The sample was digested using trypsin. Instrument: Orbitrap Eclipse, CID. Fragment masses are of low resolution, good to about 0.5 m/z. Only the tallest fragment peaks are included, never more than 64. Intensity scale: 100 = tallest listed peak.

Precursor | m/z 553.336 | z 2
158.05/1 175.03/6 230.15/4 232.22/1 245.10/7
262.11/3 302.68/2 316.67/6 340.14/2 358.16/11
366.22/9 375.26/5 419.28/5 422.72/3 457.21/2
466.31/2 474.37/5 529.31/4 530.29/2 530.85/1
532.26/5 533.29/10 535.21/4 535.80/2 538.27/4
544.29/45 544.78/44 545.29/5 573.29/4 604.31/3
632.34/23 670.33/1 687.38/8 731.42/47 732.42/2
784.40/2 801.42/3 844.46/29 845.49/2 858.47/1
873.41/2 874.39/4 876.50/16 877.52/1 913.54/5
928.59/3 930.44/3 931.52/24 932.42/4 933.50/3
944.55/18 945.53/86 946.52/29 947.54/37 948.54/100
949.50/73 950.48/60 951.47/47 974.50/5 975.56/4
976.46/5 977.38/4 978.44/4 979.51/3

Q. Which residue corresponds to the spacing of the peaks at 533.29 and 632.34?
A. Observed 99.05, residue mass 99.07, matched to valine (V).

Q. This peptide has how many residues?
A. Peptide length = 7 residues.

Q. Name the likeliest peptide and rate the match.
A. (tmtpro)-NNVVLSR
Match probability: 99%

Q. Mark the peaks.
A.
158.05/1 [unassigned] 175.03/6 [y1] 230.15/4 [unassigned] 232.22/1 [unassigned] 245.10/7 [y2-NH3]
262.11/3 [y2] 302.68/2 [unassigned] 316.67/6 [unassigned] 340.14/2 [unassigned] 358.16/11 [y3-NH3]
366.22/9 [unassigned] 375.26/5 [y3] 419.28/5 [b1] 422.72/3 [unassigned] 457.21/2 [y4-NH3]
466.31/2 [unassigned] 474.37/5 [y4] 529.31/4 [unassigned] 530.29/2 [unassigned] 530.85/1 [unassigned]
532.26/5 [unassigned] 533.29/10 [b2] 535.21/4 [unassigned] 535.80/2 [unassigned] 538.27/4 [unassigned]
544.29/45 [precursor-H2O^2+] 544.78/44 [unassigned] 545.29/5 [unassigned] 573.29/4 [y5] 604.31/3 [a3]
632.34/23 [b3] 670.33/1 [unassigned] 687.38/8 [y6] 731.42/47 [b4] 732.42/2 [b4 isotope]
784.40/2 [unassigned] 801.42/3 [unassigned] 844.46/29 [b5] 845.49/2 [b5 isotope] 858.47/1 [unassigned]
873.41/2 [unassigned] 874.39/4 [unassigned] 876.50/16 [unassigned] 877.52/1 [unassigned] 913.54/5 [b6-H2O]
928.59/3 [unassigned] 930.44/3 [unassigned] 931.52/24 [b6] 932.42/4 [b6 isotope] 933.50/3 [unassigned]
944.55/18 [unassigned] 945.53/86 [unassigned] 946.52/29 [unassigned] 947.54/37 [unassigned] 948.54/100 [unassigned]
949.50/73 [unassigned] 950.48/60 [unassigned] 951.47/47 [unassigned] 974.50/5 [unassigned] 975.56/4 [unassigned]
976.46/5 [unassigned] 977.38/4 [unassigned] 978.44/4 [unassigned] 979.51/3 [unassigned]

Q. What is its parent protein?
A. Small ribosomal subunit protein bS1 (KY5_1952c, A0A291Q595), residues 184 to 190 (shared; other genes: 1).